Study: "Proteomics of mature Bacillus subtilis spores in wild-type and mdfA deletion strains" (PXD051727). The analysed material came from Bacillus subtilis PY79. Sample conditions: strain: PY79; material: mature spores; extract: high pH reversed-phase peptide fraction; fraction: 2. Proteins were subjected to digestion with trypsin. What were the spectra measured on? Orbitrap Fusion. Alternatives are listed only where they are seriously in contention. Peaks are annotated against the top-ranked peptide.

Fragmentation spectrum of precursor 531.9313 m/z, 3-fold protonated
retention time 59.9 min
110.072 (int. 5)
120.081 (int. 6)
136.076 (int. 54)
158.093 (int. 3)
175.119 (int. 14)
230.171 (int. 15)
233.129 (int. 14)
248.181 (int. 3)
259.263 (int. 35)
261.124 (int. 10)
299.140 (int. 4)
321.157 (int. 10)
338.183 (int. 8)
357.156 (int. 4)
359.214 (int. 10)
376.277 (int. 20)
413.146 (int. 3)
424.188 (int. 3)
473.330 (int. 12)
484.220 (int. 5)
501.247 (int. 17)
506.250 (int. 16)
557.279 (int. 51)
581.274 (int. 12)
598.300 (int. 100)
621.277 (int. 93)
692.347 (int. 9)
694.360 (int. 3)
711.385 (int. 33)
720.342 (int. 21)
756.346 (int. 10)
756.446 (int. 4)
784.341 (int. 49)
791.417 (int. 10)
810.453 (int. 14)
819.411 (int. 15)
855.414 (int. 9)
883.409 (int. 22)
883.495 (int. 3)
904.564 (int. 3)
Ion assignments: 175.119 = y_1, 338.183 = y_2, 501.247 = y_3, 598.300 = y_4, 711.385 = y_5, 810.453 = y_6, 359.214 = b_1, 506.250 = b_2, 621.277 = b_3, 784.341 = b_4, 883.409 = b_5, 158.093 = y_1-17, 321.157 = y_2-17, 484.220 = y_3-17, 581.274 = y_4-17, 694.360 = y_5-17, 557.279 = b_3-64, 720.342 = b_4-64, 819.411 = b_5-64, 756.346 = a_4, 855.414 = a_5, 233.129 = PY-28 internal, 261.124 = PY internal, 424.188 = PYY internal, 136.076 = Imm-Y, 230.171 = whole tag
Rank 1: (+229.16)-EM(+15.99)DYVLPYYR - 99%
Modifications: a TMT 6/10/11-plex tag on the N-terminus and oxidation on M2 | Elemental formula: C71[13C]4H109N14[15N]O21S | Theoretical neutral mass: 1592.7748 Da | Mass error: -1.7 ppm | Explained intensity: 83% | Source protein: 2-oxoisovalerate dehydrogenase subunit alpha (bfmBAA, P37940) | Position in protein: 65-74 | Measured neutral mass: 1592.772 Da | Order taken from the database: none